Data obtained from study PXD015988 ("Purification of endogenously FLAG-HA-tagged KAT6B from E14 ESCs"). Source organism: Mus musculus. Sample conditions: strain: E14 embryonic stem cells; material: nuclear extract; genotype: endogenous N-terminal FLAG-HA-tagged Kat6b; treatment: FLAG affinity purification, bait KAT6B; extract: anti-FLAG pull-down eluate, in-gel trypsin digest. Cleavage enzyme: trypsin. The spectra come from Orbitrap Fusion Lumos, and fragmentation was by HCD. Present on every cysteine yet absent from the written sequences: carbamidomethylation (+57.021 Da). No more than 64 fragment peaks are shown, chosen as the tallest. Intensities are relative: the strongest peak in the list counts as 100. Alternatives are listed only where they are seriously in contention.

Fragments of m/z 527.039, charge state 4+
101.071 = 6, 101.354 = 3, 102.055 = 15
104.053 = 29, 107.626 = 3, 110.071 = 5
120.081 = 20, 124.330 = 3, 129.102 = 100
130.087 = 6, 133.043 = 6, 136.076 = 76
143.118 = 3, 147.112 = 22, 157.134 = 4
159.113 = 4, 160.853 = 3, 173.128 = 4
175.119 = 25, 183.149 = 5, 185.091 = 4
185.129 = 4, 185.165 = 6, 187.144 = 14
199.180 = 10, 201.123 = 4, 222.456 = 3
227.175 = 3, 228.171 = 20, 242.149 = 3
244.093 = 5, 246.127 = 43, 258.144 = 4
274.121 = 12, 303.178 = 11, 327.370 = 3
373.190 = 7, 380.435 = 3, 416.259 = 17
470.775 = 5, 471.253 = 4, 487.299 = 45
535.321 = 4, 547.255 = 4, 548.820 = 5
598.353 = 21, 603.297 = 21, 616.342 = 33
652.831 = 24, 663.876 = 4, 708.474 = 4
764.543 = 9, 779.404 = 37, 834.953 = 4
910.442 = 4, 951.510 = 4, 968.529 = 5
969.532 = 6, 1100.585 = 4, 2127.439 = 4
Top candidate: VKPSISIKDQVMYEALQR
Probability: 99%
Close rivals: none
Formula: C93H157N25O28S
Theoretical neutral mass: 2104.1351 Da
Explained intensity: 49%
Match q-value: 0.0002
From protein: Nuclear valosin-containing protein-like (Nvl, Q9DBY8)
Residues: 834-851
Species: Mus musculus
Neutral mass: 2104.127 Da
Residues whose order the peaks leave open: V1-K2, P3-Q10
Peak labels:
immonium Q	101.071
immonium E	102.055
immonium M	104.053
immonium Y	136.076
internal AL-CO	157.134
internal SI-CO	173.128
y1	175.119
internal PS	185.091
internal AL	185.129
internal SI	201.123
b2	228.171
internal LQ	242.149
internal DQ	244.093
y2	303.178
y3	416.259
internal KDQV	471.253
y4	487.299
b10++	548.820
b11++	598.353
y5	616.342
b12++	663.876
y6	779.404
y7	910.442